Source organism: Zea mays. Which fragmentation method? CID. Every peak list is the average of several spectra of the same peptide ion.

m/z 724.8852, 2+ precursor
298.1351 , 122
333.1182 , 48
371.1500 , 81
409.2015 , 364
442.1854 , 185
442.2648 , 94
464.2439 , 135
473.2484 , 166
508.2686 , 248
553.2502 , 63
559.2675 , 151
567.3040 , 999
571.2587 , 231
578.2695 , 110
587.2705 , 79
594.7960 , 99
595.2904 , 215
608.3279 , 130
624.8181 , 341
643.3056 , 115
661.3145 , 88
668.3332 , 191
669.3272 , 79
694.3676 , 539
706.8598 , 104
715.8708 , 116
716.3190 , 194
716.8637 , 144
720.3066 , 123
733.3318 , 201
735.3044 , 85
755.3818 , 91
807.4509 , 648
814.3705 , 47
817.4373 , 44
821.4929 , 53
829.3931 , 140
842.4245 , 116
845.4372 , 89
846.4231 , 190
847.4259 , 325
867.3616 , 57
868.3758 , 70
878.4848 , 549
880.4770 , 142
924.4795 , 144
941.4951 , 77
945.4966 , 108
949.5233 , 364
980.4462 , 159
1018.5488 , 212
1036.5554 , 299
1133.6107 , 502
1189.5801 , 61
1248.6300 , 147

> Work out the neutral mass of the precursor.
It is 1447.756 Da, since (m/z − 1.00728) × 2 gives that value.

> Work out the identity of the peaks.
[(409.2015, "y3"), (508.2686, "y4"), (694.3676, "y6"), (807.4509, "y7"), (878.4848, "y8"), (949.5233, "y9"), (1036.5554, "y10"), (1133.6107, "y11"), (567.3040, "y11^2"), (1248.6300, "y12"), (624.8181, "y12^2"), (668.3332, "y13^2"), (571.2587, "b6"), (755.3818, "b8"), (1018.5488, "y10-18"), (298.1351, "b3-18"), (553.2502, "b6-18"), (715.8708, "precursor-18^2"), (371.1500, "internal DPSA")]

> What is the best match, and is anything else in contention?
LSDPSAALSVVFDK
Certainty: 0.99
Competing matches: none

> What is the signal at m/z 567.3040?
What appears at m/z 567.3040 is y11^2, namely the last 11 residues (PSAALSVVFDK), charge 2+.